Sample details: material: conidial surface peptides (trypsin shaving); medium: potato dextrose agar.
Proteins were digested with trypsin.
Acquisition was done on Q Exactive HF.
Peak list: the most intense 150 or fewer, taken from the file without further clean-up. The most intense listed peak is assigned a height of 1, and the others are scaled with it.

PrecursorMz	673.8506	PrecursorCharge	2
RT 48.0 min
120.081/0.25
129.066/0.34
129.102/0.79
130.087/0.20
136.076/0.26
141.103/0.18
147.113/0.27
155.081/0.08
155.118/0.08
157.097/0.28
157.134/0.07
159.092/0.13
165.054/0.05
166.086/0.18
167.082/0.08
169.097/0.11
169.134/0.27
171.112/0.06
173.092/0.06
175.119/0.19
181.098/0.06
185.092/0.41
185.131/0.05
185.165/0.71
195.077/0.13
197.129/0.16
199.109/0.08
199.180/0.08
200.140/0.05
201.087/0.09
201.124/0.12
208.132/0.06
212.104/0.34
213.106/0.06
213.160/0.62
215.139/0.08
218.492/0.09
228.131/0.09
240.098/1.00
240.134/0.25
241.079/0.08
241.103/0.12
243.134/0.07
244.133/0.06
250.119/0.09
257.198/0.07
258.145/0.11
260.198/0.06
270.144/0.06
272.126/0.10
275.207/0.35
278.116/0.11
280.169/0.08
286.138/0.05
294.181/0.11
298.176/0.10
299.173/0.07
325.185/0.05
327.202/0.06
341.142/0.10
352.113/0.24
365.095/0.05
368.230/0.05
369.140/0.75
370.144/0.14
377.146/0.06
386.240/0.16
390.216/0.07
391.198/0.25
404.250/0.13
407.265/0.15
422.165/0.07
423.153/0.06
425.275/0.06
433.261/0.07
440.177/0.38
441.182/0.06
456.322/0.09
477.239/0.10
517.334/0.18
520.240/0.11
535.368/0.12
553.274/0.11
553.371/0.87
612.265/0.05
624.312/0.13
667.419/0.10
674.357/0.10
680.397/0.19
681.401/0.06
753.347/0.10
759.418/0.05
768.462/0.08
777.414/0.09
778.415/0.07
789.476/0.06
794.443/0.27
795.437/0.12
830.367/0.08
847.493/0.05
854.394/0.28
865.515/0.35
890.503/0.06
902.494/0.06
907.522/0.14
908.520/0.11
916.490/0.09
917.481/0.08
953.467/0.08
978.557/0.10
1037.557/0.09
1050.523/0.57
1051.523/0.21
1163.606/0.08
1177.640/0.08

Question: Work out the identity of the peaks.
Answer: 147.113 [y_1] | 275.207 [y_2] | 404.250 [y_3] | 517.334 [y_4] | 680.397 [y_5] | 794.443 [y_6] | 907.522 [y_7] | 978.557 [y_8] | 240.098 [b_2] | 369.140 [b_3] | 440.177 [b_4] | 830.367 [b_7] | 129.102 [y_1-H2O] | 130.087 [y_1-NH3] | 257.198 [y_2-H2O] | 386.240 [y_3-H2O] | 777.414 [y_6-NH3] | 890.503 [y_7-NH3] | 352.113 [b_3-NH3] | 422.165 [b_4-H2O] | 423.153 [b_4-NH3] | 212.104 [a_2] | 341.142 [a_3] | 299.173 [internal ALN] | 391.198 [internal LNY] | 520.240 [internal NYLE] | 136.076 [imm Y] | 213.106 [a_2 isotope] | 241.103 [b_2 isotope] | 370.144 [b_3 isotope] | 441.182 [b_4 isotope] | 681.401 [y_5 isotope] | 778.415 [y_6-NH3 isotope] | 908.520 [y_7 isotope]

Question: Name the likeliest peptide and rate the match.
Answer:
  [Gln->pyro-Glu]-QQEALNYLEKK | 0.99

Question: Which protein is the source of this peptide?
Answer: Proteasome subunit alpha type (IFM53868_10011, A0ABQ1BD30, Aspergillus udagawae), residues 170 to 180 (other genes whose proteins hold it: 4).